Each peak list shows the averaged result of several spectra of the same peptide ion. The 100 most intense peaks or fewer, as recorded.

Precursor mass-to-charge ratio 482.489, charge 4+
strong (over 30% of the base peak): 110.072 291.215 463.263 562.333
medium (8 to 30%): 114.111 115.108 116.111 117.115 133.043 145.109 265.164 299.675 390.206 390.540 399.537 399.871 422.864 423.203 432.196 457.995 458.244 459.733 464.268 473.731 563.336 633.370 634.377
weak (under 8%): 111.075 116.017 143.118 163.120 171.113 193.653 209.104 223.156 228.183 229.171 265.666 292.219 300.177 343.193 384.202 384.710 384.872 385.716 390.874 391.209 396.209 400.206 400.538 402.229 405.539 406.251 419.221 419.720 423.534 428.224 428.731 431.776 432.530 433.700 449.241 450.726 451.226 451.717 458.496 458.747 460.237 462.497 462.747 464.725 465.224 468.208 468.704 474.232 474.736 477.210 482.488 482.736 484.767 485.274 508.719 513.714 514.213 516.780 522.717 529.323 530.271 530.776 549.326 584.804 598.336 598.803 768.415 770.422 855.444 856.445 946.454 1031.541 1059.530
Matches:
1. [+144.1021]-RLDS[+79.9663]STC[+57.0215]LHAVGDK[+144.1021] - 0.80
2. [+144.1021]-RLDSS[+79.9663]TC[+57.0215]LHAVGDK[+144.1021] - 0.15
The doubt is over which residue is modified.
Source protein: Glutamine--fructose-6-phosphate aminotransferase [isomerizing] 2 (Gfpt2, Q9Z2Z9)
Species: Mus musculus
Assignments, taking the likeliest candidate: 291.22: y1, 463.26: y3, 562.33: y4, 633.37: y5, 770.42: y6, 385.72: y6++, 529.32: b3, 265.16: b3++, 522.72: b7++, 432.20: b9+++, 598.34: b4-H3PO4, 299.68: b4-H3PO4++, 343.19: b5-H3PO4++, 433.70: b6-H2O++, 946.45: b7-H3PO4, 473.73: b7-H3PO4++, 513.71: b7-H2O++, 1059.53: b8-H3PO4, 530.27: b8-H3PO4++, 598.80: b9-H3PO4++, 458.00: precursor-H3PO4++++, 482.49: precursor++++, 143.12: int(AV-CO), 171.11: int(AV), 209.10: int(HA), 110.07: imm H, 133.04: imm C(cam), 145.11: intact tag, 114.11: reporter, 115.11: reporter, 116.11: reporter, 117.12: reporter, 111.08: imm H isotope, 265.67: b3++ isotope, 292.22: y1 isotope, 300.18: b4-H3PO4++ isotope, 432.53: b9+++ isotope, 458.24: precursor-H3PO4++++ isotope, 458.50: precursor-H3PO4++++ 2nd isotope, 458.75: precursor-H3PO4++++ 3rd isotope, 464.27: y3 isotope, 474.23: b7-H3PO4++ isotope, 474.74: b7-H3PO4++ 2nd isotope, 482.74: precursor++++ isotope, 514.21: b7-H2O++ isotope, 530.78: b8-H3PO4++ isotope, 563.34: y4 isotope, 634.38: y5 isotope

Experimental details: The origin of the sample is Mus musculus. Acquired with HCD fragmentation.